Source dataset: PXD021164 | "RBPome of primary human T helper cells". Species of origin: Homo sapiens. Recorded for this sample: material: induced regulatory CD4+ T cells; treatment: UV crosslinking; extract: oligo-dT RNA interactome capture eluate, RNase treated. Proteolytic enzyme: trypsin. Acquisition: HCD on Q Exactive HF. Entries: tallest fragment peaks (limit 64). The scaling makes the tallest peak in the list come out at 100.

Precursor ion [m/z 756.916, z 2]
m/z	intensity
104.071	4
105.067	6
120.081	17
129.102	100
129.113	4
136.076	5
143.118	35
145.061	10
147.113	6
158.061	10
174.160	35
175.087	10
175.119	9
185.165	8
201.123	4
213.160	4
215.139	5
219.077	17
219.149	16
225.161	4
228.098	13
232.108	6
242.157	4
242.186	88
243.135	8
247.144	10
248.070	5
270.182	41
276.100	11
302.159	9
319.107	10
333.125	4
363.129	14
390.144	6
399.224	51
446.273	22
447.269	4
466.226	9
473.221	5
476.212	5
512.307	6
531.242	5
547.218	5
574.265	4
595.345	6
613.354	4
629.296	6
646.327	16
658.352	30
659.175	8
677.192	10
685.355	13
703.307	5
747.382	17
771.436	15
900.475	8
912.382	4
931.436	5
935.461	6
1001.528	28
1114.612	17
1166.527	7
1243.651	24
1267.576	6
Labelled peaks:
175.12	y1 +R
446.27	y4 +GIT
658.35	y6 +PD
771.44	y7 +L
900.48	y8 +E
1001.53	y9 +T
1114.61	y10 +I
1243.65	y11 +E
270.18	b2 +(+57.02)-VL
399.22	b3 +E
512.31	b4 +I
613.35	b5 +T
595.35	b5-H2O
129.10	a1
242.19	a2
215.14	IT internal
243.14	LE internal
473.22	EITE internal
129.11	imm. R
Possible identities:
#1 (+57.02)-VLEITELPDGITR (favoured, 65%)
Precursor neutral mass: 1511.817 Da